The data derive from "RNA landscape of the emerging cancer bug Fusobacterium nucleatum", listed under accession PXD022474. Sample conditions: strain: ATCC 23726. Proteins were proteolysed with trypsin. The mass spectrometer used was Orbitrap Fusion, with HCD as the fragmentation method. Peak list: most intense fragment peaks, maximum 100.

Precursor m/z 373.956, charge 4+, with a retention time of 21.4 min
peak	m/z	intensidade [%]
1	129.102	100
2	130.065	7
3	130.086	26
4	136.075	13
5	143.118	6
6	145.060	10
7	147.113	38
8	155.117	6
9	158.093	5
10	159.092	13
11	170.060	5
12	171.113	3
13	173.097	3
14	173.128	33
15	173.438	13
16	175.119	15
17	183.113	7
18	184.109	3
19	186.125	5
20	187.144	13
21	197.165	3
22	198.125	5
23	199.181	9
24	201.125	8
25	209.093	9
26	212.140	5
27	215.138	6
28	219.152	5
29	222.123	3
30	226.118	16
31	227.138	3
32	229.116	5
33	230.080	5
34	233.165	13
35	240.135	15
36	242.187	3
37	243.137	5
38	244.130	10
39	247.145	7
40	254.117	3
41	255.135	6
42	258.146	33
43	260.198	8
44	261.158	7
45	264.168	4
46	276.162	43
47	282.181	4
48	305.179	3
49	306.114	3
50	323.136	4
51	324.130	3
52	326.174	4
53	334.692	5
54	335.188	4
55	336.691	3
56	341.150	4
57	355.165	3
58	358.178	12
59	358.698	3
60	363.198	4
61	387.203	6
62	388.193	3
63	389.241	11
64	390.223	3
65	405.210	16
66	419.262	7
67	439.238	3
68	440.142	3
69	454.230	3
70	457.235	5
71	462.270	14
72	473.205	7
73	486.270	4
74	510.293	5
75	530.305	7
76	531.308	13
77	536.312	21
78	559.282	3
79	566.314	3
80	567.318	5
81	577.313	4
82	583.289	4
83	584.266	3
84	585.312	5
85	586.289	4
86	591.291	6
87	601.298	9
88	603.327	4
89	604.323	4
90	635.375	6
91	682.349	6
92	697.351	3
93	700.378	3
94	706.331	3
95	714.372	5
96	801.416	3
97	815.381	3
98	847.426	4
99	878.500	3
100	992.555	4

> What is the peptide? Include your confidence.
- GSLDKNDKVFIEK: confident, 99%

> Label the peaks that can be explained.
129.102 is y1-H2O | 130.086 is y1-NH3 | 145.060 is b2 | 147.113 is y1 | 240.135 is b3-H2O | 258.146 is b3 | 355.165 is b4-H2O | 389.241 is y3 | 486.270 is internal-KNDK | 536.312 is y4 | 635.375 is y5 | 878.500 is y7 | 992.555 is y8

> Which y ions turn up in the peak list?
y1, y3, y4, y5, y7 and y8.

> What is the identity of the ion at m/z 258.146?
Ion: b3. m/z: 258.146. Corresponds to the first 3 residues (GSL), charge 1+.